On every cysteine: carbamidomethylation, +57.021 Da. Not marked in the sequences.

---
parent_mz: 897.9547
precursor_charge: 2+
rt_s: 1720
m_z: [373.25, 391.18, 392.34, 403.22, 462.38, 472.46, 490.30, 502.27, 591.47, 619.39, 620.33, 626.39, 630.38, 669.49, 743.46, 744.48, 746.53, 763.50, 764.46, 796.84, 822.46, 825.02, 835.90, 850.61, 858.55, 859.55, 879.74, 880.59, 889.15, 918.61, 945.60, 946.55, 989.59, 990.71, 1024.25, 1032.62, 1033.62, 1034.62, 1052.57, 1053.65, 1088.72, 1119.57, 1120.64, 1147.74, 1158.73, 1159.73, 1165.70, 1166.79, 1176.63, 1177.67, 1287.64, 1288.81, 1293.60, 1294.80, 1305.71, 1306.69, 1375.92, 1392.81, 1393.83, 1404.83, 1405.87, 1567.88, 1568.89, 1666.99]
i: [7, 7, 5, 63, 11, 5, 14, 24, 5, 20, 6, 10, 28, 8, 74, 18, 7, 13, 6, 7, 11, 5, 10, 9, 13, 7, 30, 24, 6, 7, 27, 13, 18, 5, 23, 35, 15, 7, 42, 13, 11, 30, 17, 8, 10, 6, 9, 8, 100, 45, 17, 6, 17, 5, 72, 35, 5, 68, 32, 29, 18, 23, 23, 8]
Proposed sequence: KVYVEGSSSDIQVPMR (almost certain)
Modified residues: none | Backbone bonds with an ion: 13 of 15 | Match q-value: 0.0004 | Protein: Phosphomethylpyrimidine synthase (thiC, P45740) | Protein positions: 22-37 | Protein's organism: Bacillus subtilis | Precursor neutral mass: 1793.895 Da
Fragment assignments:
b3-H2O+	373.25
b3+	391.18
y3+	403.22
a4+	462.38
b4-H2O+	472.46
b4+	490.30
y4+	502.27
a5+	591.47
b5+	619.39
b5+ 13C	620.33
y5+	630.38
y6+	743.46
y6+ 13C	744.48
b7-NH3+	746.53
b7+	763.50
b7+ 13C	764.46
a8+	822.46
y15-H2O++	825.02
b8+	850.61
y7+	858.55
y7+ 13C	859.55
prec-H2O++	889.15
y8+	945.60
y8+ 13C	946.55
y9+	1032.62
y9+ 13C	1033.62
b10+	1052.57
b10+ 13C	1053.65
y10+	1119.57
y10+ 13C	1120.64
b11-H2O+	1147.74
b11+	1165.70
b11+ 13C	1166.79
y11+	1176.63
y11+ 13C	1177.67
y12-H2O+	1287.64
y12-H2O+ 13C	1288.81
b12+	1293.60
b12+ 13C	1294.80
y12+	1305.71
y12+ 13C	1306.69
b13+	1392.81
b13+ 13C	1393.83
y13+	1404.83
y13+ 13C	1405.87
y14+	1567.88
y14+ 13C	1568.89
y15+	1666.99

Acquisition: The origin of the sample is Bacillus subtilis subsp. subtilis str. 168. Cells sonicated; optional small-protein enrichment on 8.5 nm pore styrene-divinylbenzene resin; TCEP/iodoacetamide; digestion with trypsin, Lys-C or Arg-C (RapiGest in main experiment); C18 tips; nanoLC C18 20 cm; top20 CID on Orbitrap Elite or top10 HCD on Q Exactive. The sample: strain: 168 trp+; material: cells (intracellular proteins); extract: Arg-C digest; method: LTQ Orbitrap Elite, CID. Protein digestion was performed with trypsin. Precursor fragmentation: CID. The fragment scans are low resolution (about ±0.5 m/z).